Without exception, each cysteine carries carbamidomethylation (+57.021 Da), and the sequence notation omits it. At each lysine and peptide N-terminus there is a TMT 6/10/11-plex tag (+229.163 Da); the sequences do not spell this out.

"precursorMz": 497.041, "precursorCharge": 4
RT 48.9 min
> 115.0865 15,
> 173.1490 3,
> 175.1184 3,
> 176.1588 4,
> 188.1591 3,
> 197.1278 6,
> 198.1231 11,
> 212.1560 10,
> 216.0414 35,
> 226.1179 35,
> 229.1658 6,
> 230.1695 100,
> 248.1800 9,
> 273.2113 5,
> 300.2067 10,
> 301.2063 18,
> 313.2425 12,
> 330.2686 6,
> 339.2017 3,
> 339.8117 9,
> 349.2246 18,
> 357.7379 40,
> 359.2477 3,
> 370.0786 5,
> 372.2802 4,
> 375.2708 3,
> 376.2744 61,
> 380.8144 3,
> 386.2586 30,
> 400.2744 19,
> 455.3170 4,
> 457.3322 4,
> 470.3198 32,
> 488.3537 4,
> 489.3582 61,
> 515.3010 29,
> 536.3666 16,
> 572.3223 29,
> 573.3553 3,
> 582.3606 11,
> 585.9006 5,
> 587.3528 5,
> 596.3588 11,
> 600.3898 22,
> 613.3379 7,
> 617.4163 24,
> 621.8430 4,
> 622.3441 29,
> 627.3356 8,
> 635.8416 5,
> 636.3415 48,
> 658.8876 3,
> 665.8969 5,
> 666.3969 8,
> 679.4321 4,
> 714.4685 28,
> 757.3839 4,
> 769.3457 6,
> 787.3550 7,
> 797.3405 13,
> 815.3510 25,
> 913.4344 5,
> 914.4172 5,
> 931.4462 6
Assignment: AVDGY(+79.97)VKPQIK [0.99]
Formula: C80[13C]12H153N17[15N]3O25P
Calculated mass: 1984.1367 Da
Backbone bonds with an ion: 10 of 10
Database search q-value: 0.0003
Measured neutral mass: 1984.135 Da
Order not fixed by the main ion series: none
Fragment annotation: y1 at 376.2744 | y2 at 489.3582 | y3 at 617.4163 | y4 at 714.4685 | y4^2 at 357.7379 | y5^2 at 536.3666 | y6^2 at 585.9006 | b1 at 301.2063 | b2 at 400.2744 | b3 at 515.3010 | b4 at 572.3223 | b5 at 815.3510 | b6 at 914.4172 | b7^2 at 636.3415 | y1-NH3 at 359.2477 | y3-NH3 at 600.3898 | y4-NH3^2 at 349.2246 | b5-H2O at 797.3405 | b7-H2O^2 at 627.3356 | a1 at 273.2113 | a2 at 372.2802 | a5 at 787.3550 | PQ-CO internal at 198.1231 | PQ internal at 226.1179 | PQI internal at 339.2017 | KP internal at 455.3170 | VK internal at 457.3322 | GY(+79.97)VK internal at 757.3839 | Y(ph) immonium at 216.0414 | tag ion at 230.1695

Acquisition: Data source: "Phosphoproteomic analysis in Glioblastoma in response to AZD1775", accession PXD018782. Sample: Homo sapiens. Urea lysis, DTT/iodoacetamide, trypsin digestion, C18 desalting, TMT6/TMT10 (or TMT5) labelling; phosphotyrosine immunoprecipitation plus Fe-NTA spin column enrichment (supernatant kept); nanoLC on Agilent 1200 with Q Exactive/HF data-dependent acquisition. Sample details: strain: patient-derived xenograft line GBM12; material: glioblastoma xenograft tumour tissue; health: glioblastoma; method: TMT10plex labelling. The digestion used trypsin. Fragmentation: HCD.